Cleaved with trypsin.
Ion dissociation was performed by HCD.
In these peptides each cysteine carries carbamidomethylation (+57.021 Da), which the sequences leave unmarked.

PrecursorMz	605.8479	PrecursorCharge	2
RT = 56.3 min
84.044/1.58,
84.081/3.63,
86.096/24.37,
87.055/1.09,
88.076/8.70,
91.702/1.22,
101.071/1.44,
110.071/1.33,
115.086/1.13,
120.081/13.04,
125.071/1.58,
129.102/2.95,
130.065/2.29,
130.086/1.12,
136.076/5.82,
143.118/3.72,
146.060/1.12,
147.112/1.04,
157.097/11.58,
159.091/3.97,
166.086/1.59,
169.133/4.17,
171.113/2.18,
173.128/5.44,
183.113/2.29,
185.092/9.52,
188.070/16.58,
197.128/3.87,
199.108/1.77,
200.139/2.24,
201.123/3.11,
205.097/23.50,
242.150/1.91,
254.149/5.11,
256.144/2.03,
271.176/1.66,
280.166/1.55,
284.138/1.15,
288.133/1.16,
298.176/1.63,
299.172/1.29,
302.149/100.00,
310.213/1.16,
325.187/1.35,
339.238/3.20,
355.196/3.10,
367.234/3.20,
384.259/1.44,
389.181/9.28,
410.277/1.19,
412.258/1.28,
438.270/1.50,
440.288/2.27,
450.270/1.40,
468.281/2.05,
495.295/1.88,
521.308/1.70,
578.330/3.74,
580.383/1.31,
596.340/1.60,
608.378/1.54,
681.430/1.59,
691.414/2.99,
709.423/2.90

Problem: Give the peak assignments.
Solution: immonium L/I = 86.096; VG-CO internal = 129.102; VG internal = 157.097; immonium W = 159.091; PV-CO internal = 169.133; a2+ = 171.113; IS-CO internal = 173.128; IS-H2O internal = 183.113; SP internal = 185.092; PV internal = 197.128; b2+ = 199.108; IS internal = 201.123; y1+ = 205.097; GIA internal = 242.150; PVG internal = 254.149; b3-H2O+ = 280.166; y2-H2O+ = 284.138; b3+ = 298.176; GIAG internal = 299.172; y2+ = 302.149; b4+ = 355.196; PVGI internal = 367.234; y3+ = 389.181; PVGIA internal = 438.270; a5+ = 440.288; b5-H2O+ = 450.270; b5+ = 468.281; PVGIAG internal = 495.295; b6-H2O+ = 521.308; b7-H2O+ = 578.330; b7+ = 596.340; a8+ = 681.430; b8-H2O+ = 691.414; b8+ = 709.423

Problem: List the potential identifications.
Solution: TPVGIAGLISPW
Probability correct: 99%

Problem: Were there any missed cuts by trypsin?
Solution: The peptide contains none.

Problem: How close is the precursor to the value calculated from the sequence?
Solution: The calculated m/z is 605.8452, so the error is +4.5 ppm.

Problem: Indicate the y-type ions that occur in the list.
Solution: y1, y2 and y3.